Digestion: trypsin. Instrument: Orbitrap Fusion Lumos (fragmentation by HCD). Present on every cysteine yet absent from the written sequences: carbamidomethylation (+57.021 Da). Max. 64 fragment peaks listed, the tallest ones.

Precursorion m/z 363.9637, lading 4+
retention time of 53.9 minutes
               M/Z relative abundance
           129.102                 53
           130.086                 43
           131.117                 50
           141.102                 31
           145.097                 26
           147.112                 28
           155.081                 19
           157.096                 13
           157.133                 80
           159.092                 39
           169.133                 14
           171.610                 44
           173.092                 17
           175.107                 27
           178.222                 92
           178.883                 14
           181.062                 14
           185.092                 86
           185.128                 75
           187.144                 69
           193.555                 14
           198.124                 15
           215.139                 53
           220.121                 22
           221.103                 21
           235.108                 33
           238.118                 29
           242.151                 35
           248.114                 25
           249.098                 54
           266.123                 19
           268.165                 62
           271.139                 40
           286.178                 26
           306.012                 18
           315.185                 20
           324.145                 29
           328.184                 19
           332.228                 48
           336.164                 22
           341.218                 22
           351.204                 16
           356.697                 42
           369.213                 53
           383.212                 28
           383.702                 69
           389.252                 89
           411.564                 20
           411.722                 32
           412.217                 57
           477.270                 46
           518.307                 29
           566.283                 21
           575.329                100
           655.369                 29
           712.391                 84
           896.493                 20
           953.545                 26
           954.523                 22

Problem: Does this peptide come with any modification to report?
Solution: Yes. The peptide carries the following: a diglycine remnant of ubiquitin on K10.

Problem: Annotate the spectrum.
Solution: 129.102 = y1-H2O; 130.086 = y1-NH3; 147.112 = y1; 157.133 = a2; 159.092 = imm(W); 185.128 = b2; 268.165 = b3-H2O; 286.178 = b3; 356.697 = y4^2; 369.213 = b4-H2O; 389.252 = y2; 412.217 = y5-NH3^2; 477.270 = y6^2; 566.283 = internal-HWK(gg); 575.329 = y3; 712.391 = y4; 953.545 = y6

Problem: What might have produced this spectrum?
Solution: LATTILQHWK(gg)K (0.99)

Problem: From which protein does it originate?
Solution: DNA-dependent protein kinase catalytic subunit (PRKDC, P78527), residues 1618 to 1628.

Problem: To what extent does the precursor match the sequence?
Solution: Against the calculated m/z of 363.9635, the error is +0.6 ppm.

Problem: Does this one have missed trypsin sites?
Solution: Missed sites: 0.

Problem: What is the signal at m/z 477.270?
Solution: At m/z 477.270 the ion is y6^2, which denotes the last 6 residues (LQHWKK), charge 2+.